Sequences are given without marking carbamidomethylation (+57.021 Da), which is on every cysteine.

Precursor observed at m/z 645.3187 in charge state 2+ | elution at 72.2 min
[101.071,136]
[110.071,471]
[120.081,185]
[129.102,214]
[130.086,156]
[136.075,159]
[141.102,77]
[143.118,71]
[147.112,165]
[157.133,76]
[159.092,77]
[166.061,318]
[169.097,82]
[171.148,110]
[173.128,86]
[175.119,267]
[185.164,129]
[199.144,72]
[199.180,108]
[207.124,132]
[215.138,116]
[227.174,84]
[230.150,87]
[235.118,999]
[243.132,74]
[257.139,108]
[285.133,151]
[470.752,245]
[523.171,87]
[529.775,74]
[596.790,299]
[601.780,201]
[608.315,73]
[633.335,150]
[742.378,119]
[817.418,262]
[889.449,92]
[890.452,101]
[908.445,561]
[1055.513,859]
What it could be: {"PHFGAVEETFR": "more likely than not, 80%"}
Precursor neutral mass: 1288.623 Da
Peak annotations: 110.071 = H immonium; 120.081 = F immonium; 175.119 = y1; 207.124 = a2; 235.118 = b2; 257.139 = internal-HF-CO; 285.133 = internal-HF; 596.790 = y10++; 908.445 = y8; 1055.513 = y9

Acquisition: Species of origin: Mus musculus. Sample details: genotype: wild type. Protein digestion was performed with trypsin. Fragmentation was carried out by HCD, with Q Exactive Plus as the instrument.